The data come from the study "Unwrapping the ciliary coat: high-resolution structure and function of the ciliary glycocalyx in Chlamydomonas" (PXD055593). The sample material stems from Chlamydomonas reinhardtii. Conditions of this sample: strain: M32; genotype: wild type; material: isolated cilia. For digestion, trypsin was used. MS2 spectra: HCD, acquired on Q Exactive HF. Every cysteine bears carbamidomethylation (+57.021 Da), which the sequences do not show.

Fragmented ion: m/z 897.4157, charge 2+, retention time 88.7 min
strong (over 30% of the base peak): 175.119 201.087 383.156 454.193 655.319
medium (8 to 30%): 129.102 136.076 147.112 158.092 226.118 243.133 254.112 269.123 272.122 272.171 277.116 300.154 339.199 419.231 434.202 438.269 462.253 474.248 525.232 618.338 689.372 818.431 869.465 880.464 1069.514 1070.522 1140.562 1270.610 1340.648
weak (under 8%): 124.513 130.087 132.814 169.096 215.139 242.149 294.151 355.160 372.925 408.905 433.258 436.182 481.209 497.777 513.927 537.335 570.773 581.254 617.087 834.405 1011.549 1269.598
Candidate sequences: {"(pyro)-QAAEAAEAGGHEAAAGMLR": "very strong"}
Modified residues: cyclisation to pyroglutamate on the N-terminus | Elemental formula: C73H116N24O27S | Precursor error: +0.3 ppm | Intensity explained: 54% | Backbone bonds with an ion: 10 of 18 | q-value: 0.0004 | Protein match: DUF924 domain-containing protein (CHLRE_07g329650v5, A0A2K3DJU8) | Position in protein: 150-168 | Species: Chlamydomonas reinhardtii | Neutral mass: 1792.817 Da
Explained peaks: 175.119 -> y1 | 618.338 -> y6 | 689.372 -> y7 | 818.431 -> y8 | 1069.514 -> y11 | 1140.562 -> y12 | 570.773 -> y12++ | 1269.598 -> y13 | 1340.648 -> y14 | 254.112 -> b3 | 383.156 -> b4 | 454.193 -> b5 | 525.232 -> b6 | 158.092 -> y1-NH3 | 436.182 -> b5-H2O | 226.118 -> a3 | 355.160 -> a4 | 201.087 -> internal AE | 272.122 -> internal AAE | 1070.522 -> y11 13C | 1270.610 -> y13 13C